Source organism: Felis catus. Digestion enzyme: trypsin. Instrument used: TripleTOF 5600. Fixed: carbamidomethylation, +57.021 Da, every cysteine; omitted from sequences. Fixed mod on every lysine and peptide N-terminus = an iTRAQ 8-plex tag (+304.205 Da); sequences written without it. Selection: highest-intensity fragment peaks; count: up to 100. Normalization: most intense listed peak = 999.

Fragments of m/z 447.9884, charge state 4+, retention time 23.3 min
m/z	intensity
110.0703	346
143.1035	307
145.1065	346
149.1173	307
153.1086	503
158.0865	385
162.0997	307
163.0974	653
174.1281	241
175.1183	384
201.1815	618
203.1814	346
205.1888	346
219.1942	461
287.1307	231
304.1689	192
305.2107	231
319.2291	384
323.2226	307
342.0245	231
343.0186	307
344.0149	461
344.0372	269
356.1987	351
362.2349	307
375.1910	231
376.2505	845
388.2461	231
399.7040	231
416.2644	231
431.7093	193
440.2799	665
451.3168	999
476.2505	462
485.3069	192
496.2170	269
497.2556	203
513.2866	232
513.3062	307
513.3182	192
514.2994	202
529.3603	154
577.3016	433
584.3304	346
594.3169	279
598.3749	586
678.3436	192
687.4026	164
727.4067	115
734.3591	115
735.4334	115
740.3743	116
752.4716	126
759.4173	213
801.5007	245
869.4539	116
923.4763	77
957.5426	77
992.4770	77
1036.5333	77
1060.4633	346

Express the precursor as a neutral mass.
Neutral mass = 4 × (m/z − 1.00728) = 1787.924 Da.

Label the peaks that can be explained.
110.0703 is immonium H | 305.2107 is whole tag | 376.2505 is b1 | 431.7093 is b5²⁺ | 451.3168 is y1 | 485.3069 is a2 | 496.2170 is b6²⁺ | 513.3062 is b2 | 598.3749 is y2 | 1060.4633 is b7-H2O

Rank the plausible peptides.
AHM[Oxidation]DSESLFK (firm)

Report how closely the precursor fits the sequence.
That is an error of -5.2 ppm, since the calculated m/z is 447.9907.